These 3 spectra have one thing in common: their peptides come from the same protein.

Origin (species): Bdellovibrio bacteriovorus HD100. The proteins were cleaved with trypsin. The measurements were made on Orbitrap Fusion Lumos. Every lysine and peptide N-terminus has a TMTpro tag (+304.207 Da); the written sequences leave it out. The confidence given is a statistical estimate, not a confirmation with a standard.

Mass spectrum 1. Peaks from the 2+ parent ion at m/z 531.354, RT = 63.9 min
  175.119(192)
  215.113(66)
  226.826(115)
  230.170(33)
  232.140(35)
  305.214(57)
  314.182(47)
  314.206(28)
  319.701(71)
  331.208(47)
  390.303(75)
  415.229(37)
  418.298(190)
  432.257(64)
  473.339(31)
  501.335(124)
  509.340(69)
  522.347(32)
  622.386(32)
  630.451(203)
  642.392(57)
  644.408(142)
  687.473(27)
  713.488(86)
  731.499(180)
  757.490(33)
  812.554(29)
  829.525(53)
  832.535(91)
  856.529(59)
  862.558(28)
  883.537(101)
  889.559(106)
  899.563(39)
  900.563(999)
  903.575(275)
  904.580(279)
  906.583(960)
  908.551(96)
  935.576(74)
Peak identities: 175.119 y1+, 215.113 y2-NH3+, 232.140 y2+, 305.214 tag ion, 314.182 y3-NH3+, 314.206 internal-LVT, 331.208 y3+, 390.303 a1+, 415.229 y4-NH3+, 418.298 b1+, 432.257 y4+, 522.347 precursor-H2O++, 630.451 b3+, 644.408 y6+, 713.488 b4-H2O+, 731.499 b4+, 812.554 b5-H2O+
Top candidate: ILVTVGR 98%

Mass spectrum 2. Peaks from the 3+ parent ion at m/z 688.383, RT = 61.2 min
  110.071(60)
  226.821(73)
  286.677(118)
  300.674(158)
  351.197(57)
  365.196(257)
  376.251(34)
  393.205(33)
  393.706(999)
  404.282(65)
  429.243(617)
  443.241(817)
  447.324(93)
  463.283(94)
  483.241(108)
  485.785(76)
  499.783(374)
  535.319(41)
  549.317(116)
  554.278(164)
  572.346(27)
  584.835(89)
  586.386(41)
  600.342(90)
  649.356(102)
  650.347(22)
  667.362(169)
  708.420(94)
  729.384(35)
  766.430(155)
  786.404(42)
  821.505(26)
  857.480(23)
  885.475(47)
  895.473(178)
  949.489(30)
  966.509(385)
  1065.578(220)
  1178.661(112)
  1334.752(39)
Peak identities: 110.071 H immonium, 300.674 b3++, 365.196 b4++, 376.251 b1+, 393.706 b5++, 443.241 b6++, 463.283 b2+, 483.241 y4+, 499.783 b7++, 549.317 b8++, 554.278 y5+, 572.346 a3+, 584.835 b9++, 600.342 b3+, 649.356 b10++, 667.362 y6+, 729.384 b4+, 766.430 y7+, 786.404 b5+, 857.480 a6+, 885.475 b6+, 895.473 y8+, 949.489 y9-NH3+, 966.509 y9+, 1065.578 y10+, 1178.661 y11+, 1334.752 y13+
Top candidate: ASHEGVLVAEVIAGHNR 99%

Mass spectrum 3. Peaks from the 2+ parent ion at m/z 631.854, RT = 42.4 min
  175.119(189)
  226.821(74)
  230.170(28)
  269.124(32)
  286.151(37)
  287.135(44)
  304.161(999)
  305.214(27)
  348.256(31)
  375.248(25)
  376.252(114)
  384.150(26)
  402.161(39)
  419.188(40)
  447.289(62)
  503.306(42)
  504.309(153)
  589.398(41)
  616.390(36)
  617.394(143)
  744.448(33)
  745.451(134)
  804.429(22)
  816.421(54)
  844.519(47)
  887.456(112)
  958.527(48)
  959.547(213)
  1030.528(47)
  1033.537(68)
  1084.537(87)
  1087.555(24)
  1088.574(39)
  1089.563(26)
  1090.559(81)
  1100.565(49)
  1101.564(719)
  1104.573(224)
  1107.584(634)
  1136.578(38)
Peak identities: 175.119 y1+, 286.151 y2-H2O+, 287.135 y2-NH3+, 304.161 y2+, 305.214 tag ion, 348.256 a1+, 376.252 b1+, 402.161 y3-NH3+, 419.188 y3+, 447.289 b2+, 504.309 b3+, 589.398 a4+, 617.394 b4+, 745.451 b5+, 816.421 y7+, 844.519 b6+, 887.456 y8+, 959.547 b7+
Top candidate: AAGIQVDER 99%

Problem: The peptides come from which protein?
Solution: Dihydrolipoyl dehydrogenase (pdhD, Q6MPR7).

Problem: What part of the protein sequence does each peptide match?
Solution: ILVTVGR (266-272), AAGIQVDER (283-291), ASHEGVLVAEVIAGHNR (323-339).

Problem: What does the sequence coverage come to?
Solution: The covered part amounts to 33 of 473 residues (7%).